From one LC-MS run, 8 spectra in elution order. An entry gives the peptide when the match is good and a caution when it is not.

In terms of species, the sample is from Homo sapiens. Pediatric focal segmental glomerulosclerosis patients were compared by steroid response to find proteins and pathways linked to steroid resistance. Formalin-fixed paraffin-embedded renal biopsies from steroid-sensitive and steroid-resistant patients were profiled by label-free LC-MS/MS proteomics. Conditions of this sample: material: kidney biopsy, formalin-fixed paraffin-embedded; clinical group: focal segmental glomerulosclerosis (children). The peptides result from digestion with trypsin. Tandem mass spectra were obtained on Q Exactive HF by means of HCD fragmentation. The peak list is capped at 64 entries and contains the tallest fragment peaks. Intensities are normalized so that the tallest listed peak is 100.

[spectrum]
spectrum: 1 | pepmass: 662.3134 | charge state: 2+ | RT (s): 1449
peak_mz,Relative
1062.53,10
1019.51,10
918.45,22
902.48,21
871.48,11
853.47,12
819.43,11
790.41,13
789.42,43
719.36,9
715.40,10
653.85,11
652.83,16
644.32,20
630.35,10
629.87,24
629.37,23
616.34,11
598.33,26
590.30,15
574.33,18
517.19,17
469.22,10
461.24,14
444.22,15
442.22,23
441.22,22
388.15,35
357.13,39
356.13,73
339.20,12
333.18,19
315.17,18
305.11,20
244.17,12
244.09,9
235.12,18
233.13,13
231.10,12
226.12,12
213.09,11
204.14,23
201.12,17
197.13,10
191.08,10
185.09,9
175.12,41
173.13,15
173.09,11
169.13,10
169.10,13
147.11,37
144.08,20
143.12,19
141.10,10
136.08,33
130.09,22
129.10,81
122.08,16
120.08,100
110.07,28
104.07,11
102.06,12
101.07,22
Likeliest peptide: [+27.9949]-EFTESQLQEGK
Confidence: 0.85
Lower-ranked matches: none
Peak annotations:
m/z 101.07: imm(Q)
m/z 102.06: imm(E)
m/z 120.08: imm(F)
m/z 129.10: y1-H2O+
m/z 130.09: y1-NH3+
m/z 147.11: y1+
m/z 204.14: y2+
m/z 305.11: b2+
m/z 315.17: y3-H2O+
m/z 333.18: y3+
m/z 388.15: b3-H2O+
m/z 444.22: y4-NH3+
m/z 461.24: y4+
m/z 517.19: b4-H2O+
m/z 574.33: y5+
m/z 789.42: y7+
m/z 918.45: y8+
m/z 1019.51: y9+

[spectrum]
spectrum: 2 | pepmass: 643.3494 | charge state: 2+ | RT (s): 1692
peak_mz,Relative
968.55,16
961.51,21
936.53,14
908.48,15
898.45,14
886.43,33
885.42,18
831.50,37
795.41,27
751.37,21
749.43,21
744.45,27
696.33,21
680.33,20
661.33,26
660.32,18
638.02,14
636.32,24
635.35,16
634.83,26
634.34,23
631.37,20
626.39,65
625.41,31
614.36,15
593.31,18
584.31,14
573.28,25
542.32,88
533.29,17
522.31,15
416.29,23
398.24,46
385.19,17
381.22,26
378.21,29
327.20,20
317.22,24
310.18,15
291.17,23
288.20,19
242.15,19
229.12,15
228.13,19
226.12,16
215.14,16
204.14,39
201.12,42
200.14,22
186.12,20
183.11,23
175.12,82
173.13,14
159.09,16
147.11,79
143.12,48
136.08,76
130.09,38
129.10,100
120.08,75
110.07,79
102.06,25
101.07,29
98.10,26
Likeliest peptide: SDFGK[+14.0157]FVLSSGK
Confidence: 0.85
Lower-ranked matches: none
Peak annotations:
m/z 120.08: imm(F)
m/z 129.10: y1-H2O+
m/z 130.09: y1-NH3+
m/z 147.11: y1+
m/z 186.12: y2-H2O+
m/z 204.14: y2+
m/z 291.17: y3+
m/z 378.21: y4+
m/z 542.32: y10++
m/z 634.34: p-H2O++
m/z 634.83: p-NH3++
m/z 696.33: b6+
m/z 795.41: b7+
m/z 908.48: b8+
m/z 936.53: y9+

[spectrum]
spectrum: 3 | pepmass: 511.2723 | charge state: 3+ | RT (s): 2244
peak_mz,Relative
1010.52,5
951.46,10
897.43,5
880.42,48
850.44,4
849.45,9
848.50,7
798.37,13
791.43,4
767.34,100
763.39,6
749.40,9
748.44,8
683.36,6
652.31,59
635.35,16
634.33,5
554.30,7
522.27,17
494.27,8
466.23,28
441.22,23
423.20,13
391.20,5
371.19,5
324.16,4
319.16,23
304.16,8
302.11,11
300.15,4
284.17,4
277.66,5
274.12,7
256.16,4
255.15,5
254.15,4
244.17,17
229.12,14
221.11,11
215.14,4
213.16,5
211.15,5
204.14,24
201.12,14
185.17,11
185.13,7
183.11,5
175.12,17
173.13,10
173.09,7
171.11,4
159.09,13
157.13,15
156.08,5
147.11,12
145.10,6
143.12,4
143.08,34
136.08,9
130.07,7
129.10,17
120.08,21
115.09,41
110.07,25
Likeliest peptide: [+27.9949]-GISHVIVDEIHER
Confidence: 0.65
Lower-ranked matches: GIS[+27.9949]HVIVDEIHER (0.15)
These differ only in where the modification sits.
Peak annotations (first sequence):
m/z 110.07: imm(H)
m/z 171.11: a2+
m/z 175.12: y1+
m/z 221.11: y3++
m/z 277.66: y4++
m/z 304.16: y2+
m/z 423.20: b4+
m/z 441.22: y3+
m/z 522.27: b5+
m/z 554.30: y4+
m/z 635.35: b6+
m/z 683.36: y5+
m/z 798.37: y6+
m/z 849.45: b8+
m/z 880.42: y7-NH3+
m/z 897.43: y7+
m/z 1010.52: y8+

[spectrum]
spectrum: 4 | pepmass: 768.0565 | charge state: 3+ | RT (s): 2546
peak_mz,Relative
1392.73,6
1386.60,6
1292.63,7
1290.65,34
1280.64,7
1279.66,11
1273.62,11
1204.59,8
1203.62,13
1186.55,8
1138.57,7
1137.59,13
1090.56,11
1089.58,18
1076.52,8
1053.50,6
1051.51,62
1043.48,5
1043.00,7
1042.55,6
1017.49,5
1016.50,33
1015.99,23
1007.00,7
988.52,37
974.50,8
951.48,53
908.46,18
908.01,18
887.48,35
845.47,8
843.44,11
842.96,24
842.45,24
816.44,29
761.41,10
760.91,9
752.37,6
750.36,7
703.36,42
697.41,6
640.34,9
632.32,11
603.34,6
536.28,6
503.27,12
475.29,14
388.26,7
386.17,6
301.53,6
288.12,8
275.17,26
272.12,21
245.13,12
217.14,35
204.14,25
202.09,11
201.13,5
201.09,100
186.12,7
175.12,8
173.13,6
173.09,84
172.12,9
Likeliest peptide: AEAESMYQIKYE[+14.0157]ELQSLAGK
Confidence: 0.60
Lower-ranked matches: AEAESMYQIK[+14.0157]YEELQSLAGK (0.25)
These differ only in where the modification sits.
Peak annotations (first sequence):
m/z 173.09: a2+
m/z 186.12: y2-H2O+
m/z 201.09: b2+
m/z 204.14: y2+
m/z 272.12: b3+
m/z 275.17: y3+
m/z 288.12: int AES
m/z 388.26: y4+
m/z 475.29: y5+
m/z 603.34: y6+
m/z 640.34: y11++
m/z 760.91: y13++
m/z 761.41: y13++ isotope
m/z 842.45: y14++
m/z 845.47: y8+
m/z 951.48: y16++
m/z 988.52: y9+
m/z 1007.00: y17-H2O++
m/z 1015.99: y17++
m/z 1016.50: y17++ isotope
m/z 1043.00: y18-NH3++
m/z 1051.51: y18++

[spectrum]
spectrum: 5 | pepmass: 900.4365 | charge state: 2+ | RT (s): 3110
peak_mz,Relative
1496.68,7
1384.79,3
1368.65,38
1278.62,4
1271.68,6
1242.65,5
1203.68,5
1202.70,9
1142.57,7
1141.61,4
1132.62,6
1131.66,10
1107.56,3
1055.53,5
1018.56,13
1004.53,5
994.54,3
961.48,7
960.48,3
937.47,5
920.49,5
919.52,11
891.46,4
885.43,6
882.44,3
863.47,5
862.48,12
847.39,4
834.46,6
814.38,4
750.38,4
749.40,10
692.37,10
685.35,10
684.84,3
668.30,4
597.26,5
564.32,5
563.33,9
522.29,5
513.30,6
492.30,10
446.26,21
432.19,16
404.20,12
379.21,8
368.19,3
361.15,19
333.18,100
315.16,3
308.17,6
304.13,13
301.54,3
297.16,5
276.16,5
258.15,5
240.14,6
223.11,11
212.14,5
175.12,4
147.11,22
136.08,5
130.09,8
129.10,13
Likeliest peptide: K[+27.9949]M[+15.9949]GAPESGLAEYLFDK
Confidence: 0.90
Lower-ranked matches: none
Peak annotations:
m/z 129.10: a1+
m/z 130.09: y1-NH3+
m/z 136.08: imm(Y)
m/z 147.11: y1+
m/z 240.14: b2-CH4SO+
m/z 258.15: int SGL
m/z 304.13: b2+
m/z 361.15: b3+
m/z 368.19: b4-CH4SO+
m/z 404.20: a4+
m/z 432.19: b4+
m/z 522.29: y4+
m/z 684.84: y12++
m/z 685.35: y5+
m/z 885.43: y7+
m/z 1055.53: y9+
m/z 1142.57: y10+
m/z 1368.65: y12+

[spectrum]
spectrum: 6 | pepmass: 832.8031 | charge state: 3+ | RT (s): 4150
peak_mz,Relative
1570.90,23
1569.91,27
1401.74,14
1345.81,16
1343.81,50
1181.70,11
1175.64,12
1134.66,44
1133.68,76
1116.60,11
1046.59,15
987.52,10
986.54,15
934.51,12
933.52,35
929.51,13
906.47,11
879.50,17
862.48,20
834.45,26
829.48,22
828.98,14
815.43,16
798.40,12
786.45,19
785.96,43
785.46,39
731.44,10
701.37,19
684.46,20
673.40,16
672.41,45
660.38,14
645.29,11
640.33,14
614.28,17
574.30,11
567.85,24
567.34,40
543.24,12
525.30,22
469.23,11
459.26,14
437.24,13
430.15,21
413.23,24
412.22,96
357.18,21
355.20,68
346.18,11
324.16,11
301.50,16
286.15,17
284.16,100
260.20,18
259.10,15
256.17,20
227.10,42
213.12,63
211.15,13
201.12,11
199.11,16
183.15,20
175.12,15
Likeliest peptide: [+27.9949]-IAAAGLDVTSPEPLPTNHPLLTLK
Confidence: 0.90
Lower-ranked matches: none
Peak annotations:
m/z 183.15: int PL-CO
m/z 199.11: int PT
m/z 201.12: int VT
m/z 211.15: int PL
m/z 213.12: b2+
m/z 227.10: int PE
m/z 256.17: a3+
m/z 260.20: y2+
m/z 284.16: b3+
m/z 355.20: b4+
m/z 412.22: b5+
m/z 437.24: int PEPL
m/z 525.30: b6+
m/z 567.34: y10++
m/z 640.33: b7+
m/z 672.41: y12++
m/z 684.46: y6+
m/z 785.46: y14++
m/z 785.96: y14++ isotope
m/z 828.98: y15++
m/z 829.48: y15++ isotope
m/z 879.50: y16++
m/z 986.54: y18++
m/z 1133.68: y10+
m/z 1175.64: b23++
m/z 1343.81: y12+
m/z 1569.91: y14+

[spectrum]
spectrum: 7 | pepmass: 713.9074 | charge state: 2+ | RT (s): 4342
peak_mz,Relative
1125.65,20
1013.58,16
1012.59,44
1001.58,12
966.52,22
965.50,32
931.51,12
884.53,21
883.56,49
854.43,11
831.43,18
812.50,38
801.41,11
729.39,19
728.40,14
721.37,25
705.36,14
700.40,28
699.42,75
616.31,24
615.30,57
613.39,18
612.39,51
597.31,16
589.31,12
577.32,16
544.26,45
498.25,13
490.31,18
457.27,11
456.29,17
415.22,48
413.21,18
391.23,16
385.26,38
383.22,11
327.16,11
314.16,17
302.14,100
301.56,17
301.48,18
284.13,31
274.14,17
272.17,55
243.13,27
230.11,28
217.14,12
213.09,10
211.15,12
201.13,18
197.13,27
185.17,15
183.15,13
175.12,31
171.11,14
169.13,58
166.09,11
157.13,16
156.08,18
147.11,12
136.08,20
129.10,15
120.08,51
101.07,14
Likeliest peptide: [+27.9949]-SSVLEALSGVALPR
Confidence: 0.90
Lower-ranked matches: none
Peak annotations:
m/z 171.11: int VA
m/z 175.12: y1+
m/z 201.13: int LS
m/z 243.13: int LE
m/z 272.17: y2+
m/z 274.14: a3+
m/z 284.13: b3-H2O+
m/z 302.14: b3+
m/z 385.26: y3+
m/z 415.22: b4+
m/z 456.29: y4+
m/z 544.26: b5+
m/z 612.39: y6+
m/z 615.30: b6+
m/z 699.42: y7+
m/z 812.50: y8+
m/z 854.43: b9-H2O+
m/z 1012.59: y10+
m/z 1125.65: y11+

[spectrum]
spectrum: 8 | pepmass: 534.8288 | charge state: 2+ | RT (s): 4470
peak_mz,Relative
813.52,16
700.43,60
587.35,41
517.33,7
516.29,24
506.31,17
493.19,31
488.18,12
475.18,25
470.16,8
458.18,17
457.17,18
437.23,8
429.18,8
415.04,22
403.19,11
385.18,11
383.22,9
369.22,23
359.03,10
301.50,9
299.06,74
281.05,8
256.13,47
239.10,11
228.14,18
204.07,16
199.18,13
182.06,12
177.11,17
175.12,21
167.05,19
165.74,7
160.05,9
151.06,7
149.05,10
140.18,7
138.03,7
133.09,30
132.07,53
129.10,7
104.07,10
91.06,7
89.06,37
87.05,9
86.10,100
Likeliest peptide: TGPLLIE[+57.0215]LR
Confidence: 0.55
Lower-ranked matches: none
Peak annotations:
m/z 86.10: imm(L/I)
m/z 175.12: y1+
m/z 228.14: a3+
m/z 256.13: b3+
m/z 369.22: b4+
m/z 587.35: y4+
m/z 700.43: y5+
m/z 813.52: y6+